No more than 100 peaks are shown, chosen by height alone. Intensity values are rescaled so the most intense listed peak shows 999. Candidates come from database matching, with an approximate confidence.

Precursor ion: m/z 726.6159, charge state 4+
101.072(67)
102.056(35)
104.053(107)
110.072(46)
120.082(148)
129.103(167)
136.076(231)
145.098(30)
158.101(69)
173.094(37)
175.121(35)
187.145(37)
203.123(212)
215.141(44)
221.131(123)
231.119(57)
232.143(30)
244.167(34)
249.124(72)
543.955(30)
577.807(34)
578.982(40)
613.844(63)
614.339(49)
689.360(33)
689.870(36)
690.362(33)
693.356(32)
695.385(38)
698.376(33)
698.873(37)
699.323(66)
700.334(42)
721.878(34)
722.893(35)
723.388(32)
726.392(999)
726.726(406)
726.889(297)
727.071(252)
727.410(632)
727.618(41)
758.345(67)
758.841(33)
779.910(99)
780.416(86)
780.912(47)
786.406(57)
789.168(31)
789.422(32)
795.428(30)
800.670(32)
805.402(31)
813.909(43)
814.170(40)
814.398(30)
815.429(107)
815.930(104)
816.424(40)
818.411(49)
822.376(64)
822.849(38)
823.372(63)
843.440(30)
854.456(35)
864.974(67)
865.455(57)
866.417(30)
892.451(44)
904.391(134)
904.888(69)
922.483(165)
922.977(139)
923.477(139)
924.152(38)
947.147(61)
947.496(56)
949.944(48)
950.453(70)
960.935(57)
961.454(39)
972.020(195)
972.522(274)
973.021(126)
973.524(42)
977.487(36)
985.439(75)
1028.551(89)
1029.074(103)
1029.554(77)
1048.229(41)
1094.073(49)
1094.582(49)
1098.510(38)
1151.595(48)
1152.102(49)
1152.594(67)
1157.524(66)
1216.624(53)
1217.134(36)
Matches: {"MVGGQEDMIVDVAYQLAQKKGGSHEGR": "99%"}
Modifications: none; Elemental formula: C122H199N37O41S2; Precursor error: +9.6 ppm; Matched intensity: 36%; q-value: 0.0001; Protein: 4-hydroxy-2-oxovalerate aldolase (DEACI_1575, A0A8S0WFD0); Protein's organism: Acididesulfobacillus acetoxydans; Measured neutral mass: 2902.434 Da
Fragment matches: Q immonium 101.072, E immonium 102.056, M immonium 104.053, H immonium 110.072, Y immonium 136.076, y1 175.121, a2 203.123, b2 231.119, y2 232.143, y15+++ 543.955, y11++ 577.807, y13-H2O++ 689.360, y13-NH3++ 689.870, y13++ 698.376, y13++ isotope 698.873, y7 699.323, y14++ 779.910, y14++ isotope 780.416, y14++ 2nd isotope 780.912, y15++ 815.429, y15++ isotope 815.930, y15++ 2nd isotope 816.424, y16++ 864.974, y17++ 922.483, y17++ isotope 922.977, y17++ 2nd isotope 923.477, y18++ 972.020, y18++ isotope 972.522, y18++ 2nd isotope 973.021, y18++ 3rd isotope 973.524, y19++ 1028.551, y20++ 1094.073, y20++ isotope 1094.582, y21++ 1151.595, y21++ isotope 1152.102, y21++ 2nd isotope 1152.594, b11-H2O 1157.524

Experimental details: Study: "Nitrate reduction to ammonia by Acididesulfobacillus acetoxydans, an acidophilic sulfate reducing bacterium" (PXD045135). Source species: Acididesulfobacillus acetoxydans. Sample conditions: strain: DSM 29876; material: cells; medium: anoxic basal medium with glycerol and yeast extract; time: mid-exponential phase; treatment: sulfate as electron acceptor (20 mM sulfate). The protease used was trypsin. Fragment spectra were generated by HCD and measured on Orbitrap Exploris 480.